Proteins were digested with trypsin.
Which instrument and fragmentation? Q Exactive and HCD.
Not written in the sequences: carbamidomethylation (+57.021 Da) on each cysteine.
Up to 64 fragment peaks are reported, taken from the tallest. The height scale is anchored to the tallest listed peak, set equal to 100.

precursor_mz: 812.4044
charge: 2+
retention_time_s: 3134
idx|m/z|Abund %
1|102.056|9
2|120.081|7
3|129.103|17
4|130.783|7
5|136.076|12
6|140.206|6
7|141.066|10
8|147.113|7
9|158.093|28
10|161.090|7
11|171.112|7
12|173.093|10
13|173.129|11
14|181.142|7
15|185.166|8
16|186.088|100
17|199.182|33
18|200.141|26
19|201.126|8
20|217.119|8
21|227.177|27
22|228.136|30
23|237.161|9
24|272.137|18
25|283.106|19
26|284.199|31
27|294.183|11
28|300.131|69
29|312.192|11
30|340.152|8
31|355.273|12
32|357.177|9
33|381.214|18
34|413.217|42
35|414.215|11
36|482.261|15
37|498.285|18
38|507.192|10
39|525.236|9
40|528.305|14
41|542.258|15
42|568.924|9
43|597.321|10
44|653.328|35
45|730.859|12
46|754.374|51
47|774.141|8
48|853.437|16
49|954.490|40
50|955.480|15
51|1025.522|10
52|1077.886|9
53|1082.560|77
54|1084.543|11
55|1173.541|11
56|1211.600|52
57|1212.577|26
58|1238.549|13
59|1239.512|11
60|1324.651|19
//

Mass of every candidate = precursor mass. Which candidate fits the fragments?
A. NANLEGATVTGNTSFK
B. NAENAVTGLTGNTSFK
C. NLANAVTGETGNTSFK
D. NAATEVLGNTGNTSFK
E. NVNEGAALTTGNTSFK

A, i.e. NANLEGATVTGNTSFK. In terms of matched b and y ions, the counts are 15 for A, 8 for B, 9 for C, 7 for D and 6 for E.

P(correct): 0.99
Peak annotations:
102.06  imm(E)
120.08  imm(F)
129.10  y1-H2O+
147.11  y1+
158.09  a2+
173.09  internal AT
173.13  internal TV-CO
186.09  b2+
200.14  internal NL-CO
201.13  internal TV
228.14  internal NL
272.14  a3+
283.11  b3-NH3+
294.18  y2+
300.13  b3+
357.18  internal NLE
381.21  y3+
413.22  b4+
482.26  y4+
525.24  b5-NH3+
542.26  b5+
653.33  y6+
754.37  y7+
853.44  y8+
954.49  y9+
1025.52  y10+
1082.56  y11+
1211.60  y12+